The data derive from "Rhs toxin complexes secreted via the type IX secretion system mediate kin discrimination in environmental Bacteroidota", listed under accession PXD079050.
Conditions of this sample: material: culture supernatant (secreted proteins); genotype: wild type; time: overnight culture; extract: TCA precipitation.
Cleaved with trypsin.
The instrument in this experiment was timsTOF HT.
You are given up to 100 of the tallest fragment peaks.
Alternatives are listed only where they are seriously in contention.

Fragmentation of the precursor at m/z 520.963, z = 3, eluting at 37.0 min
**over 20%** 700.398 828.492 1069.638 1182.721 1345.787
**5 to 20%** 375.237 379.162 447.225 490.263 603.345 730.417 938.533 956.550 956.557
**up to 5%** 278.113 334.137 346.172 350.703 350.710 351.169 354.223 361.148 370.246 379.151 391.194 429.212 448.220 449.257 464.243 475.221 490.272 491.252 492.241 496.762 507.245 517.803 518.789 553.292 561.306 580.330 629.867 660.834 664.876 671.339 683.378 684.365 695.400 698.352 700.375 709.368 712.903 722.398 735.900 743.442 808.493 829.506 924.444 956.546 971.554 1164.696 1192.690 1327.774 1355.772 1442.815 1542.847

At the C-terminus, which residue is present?
That is arginine (R).

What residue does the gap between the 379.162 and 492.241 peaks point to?
The distance between the peaks is 113.079, which fits the residue mass of leucine or isoleucine (L/I), 113.084.

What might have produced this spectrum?
  TNYILQKPLDLSR [99%]

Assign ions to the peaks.
375.24 (y3 +LSR), 490.26 (y4 +D), 603.35 (y5 +L), 700.40 (y6 +P), 350.70 (y6++), 828.49 (y7 +K), 956.55 (y8 +Q), 1069.64 (y9 +L), 1182.72 (y10 +I), 1345.79 (y11 +Y), 730.42 (y12++ +N), 379.16 (b3 +TNY), 492.24 (b4 +I), 683.38 (y6-NH3), 938.53 (y8-H2O), 1327.77 (y11-H2O), 664.88 (y11-NH3++), 1442.82 (y12-NH3), 361.15 (b3-H2O), 475.22 (b4-NH3), 351.17 (a3), 278.11 (int. NY), 370.25 (int. LQK), 391.19 (int. NYI)